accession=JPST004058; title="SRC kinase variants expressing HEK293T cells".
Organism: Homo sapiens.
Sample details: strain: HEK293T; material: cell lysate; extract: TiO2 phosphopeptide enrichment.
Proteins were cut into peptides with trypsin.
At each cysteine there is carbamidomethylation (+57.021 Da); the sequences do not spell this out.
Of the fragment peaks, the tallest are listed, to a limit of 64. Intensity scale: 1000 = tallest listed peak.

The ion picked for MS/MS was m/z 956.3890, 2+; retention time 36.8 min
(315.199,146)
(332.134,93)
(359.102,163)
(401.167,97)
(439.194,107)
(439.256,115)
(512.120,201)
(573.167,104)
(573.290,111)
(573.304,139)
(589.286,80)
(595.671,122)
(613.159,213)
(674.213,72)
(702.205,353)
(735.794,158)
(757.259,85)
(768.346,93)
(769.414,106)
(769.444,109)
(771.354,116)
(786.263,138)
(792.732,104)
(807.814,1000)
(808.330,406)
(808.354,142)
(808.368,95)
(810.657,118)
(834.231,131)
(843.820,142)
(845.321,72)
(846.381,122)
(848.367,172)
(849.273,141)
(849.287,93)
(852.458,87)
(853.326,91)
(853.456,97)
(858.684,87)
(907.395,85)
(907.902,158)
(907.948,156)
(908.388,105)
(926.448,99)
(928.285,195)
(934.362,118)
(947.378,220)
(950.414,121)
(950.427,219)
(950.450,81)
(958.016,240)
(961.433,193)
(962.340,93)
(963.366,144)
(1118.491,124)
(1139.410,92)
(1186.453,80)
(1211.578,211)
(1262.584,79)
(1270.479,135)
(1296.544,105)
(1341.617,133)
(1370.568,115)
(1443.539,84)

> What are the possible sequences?
AEEY[Phospho]EFLT[Phospho]PVEEAPK
Confidence in the match: 0.99

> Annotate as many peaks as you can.
573.17 = b4 | 573.29 = y5 | 674.21 = a5 | 702.21 = b5 | 769.41 = y7 | 849.27 = b6 | 852.46 = y8-H3PO4 | 907.40 = precursor-H3PO4^2 | 907.90 = precursor-H3PO4^2 isotope | 947.38 = precursor-H2O^2 | 950.43 = y8 | 1370.57 = b11-H3PO4

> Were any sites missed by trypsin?
It has none.